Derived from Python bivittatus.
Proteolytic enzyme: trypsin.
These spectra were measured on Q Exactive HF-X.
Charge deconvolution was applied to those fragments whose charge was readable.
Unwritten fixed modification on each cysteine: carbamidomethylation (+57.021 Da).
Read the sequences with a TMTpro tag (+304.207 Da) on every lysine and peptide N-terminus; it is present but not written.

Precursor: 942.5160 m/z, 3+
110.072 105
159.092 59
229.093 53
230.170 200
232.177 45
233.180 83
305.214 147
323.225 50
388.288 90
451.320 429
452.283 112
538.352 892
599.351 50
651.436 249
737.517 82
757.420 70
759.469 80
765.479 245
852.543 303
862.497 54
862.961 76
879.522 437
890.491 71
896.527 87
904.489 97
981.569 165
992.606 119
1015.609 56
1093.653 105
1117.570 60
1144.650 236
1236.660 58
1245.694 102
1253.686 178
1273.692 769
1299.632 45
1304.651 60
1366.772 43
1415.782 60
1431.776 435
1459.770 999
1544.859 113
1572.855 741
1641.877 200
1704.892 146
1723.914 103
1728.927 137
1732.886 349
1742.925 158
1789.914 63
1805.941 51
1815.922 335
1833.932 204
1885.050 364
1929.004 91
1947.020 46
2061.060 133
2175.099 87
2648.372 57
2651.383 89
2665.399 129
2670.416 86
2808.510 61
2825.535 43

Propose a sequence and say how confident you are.
KDYEEWICTINNISK
Confidence: secure, 99%

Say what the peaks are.
- 1459.770: b6+
- 538.352: y2+
- 1273.692: b5+
- 1572.855: b7+
- 879.522: y5+
- 1431.776: a6+
- 451.320: y1+
- 1732.886: b8+
- 1815.922: b9-H2O+
- 852.543: b2+
- 651.436: y3+
- 765.479: y4+
- 1144.650: b4+
- 1833.932: b9+
- 1253.686: y8+
- 305.214: intact tag
- 1704.892: a8+
- 2061.060: b11+
- 992.606: y6+
- 1544.859: a7+
- 1093.653: y7+
- 1245.694: a5+
- 1929.004: b10-H2O+
- 2175.099: b12+
- 737.517: b1+
- 159.092: Imm-W
- 1236.660: y8-NH3+
- 1015.609: b3+
- 862.497: y5-NH3+
- 229.093: internal NN
- 1805.941: a9+
- 1947.020: b10+
- 2825.535: p+
- 1366.772: y9+

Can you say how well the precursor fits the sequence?
Theoretical m/z = 942.5156, thus error = +0.4 ppm.